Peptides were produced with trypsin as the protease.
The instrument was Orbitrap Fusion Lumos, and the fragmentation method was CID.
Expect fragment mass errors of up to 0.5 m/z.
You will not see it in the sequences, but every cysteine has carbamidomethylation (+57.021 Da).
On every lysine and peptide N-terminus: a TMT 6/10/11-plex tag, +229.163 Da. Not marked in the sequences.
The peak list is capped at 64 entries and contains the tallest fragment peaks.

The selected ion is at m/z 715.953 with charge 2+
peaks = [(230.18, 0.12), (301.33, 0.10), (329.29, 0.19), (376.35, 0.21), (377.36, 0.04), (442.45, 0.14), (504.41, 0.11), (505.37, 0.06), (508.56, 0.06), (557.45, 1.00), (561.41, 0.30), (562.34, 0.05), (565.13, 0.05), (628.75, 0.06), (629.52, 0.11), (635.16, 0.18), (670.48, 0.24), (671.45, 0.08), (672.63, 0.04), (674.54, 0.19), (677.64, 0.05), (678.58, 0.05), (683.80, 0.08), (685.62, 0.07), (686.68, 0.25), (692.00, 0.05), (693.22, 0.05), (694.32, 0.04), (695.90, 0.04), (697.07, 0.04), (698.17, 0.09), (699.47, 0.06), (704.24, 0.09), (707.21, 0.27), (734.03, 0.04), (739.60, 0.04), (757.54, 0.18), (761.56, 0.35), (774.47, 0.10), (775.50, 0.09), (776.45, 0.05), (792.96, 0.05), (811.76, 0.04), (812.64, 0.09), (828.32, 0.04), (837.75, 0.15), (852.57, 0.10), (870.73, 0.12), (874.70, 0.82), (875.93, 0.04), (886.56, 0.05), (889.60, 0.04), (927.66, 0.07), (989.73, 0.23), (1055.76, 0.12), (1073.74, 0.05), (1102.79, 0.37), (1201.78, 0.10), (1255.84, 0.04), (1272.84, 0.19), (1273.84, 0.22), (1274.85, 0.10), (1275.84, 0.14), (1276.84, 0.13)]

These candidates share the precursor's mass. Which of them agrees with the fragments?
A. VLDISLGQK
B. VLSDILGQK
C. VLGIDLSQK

A. Ion types: b and y; matched: 16 for A, 12 for B and 9 for C.

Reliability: 0.99
Assignments: 376.35 [y1 +K] | 504.41 [y2 +Q] | 561.41 [y3 +G] | 674.54 [y4 +L] | 761.56 [y5 +S] | 874.70 [y6 +I] | 989.73 [y7 +D] | 1102.79 [y8 +L] | 329.29 [b1 +V] | 442.45 [b2 +L] | 557.45 [b3 +D] | 670.48 [b4 +I] | 757.54 [b5 +S] | 870.73 [b6 +L] | 927.66 [b7 +G] | 1055.76 [b8 +Q] | 739.60 [b5-18] | 852.57 [b6-18] | 301.33 [a1] | 707.21 [p-18^2] | 377.36 [y1 13C] | 562.34 [y3 13C] | 671.45 [b4 13C]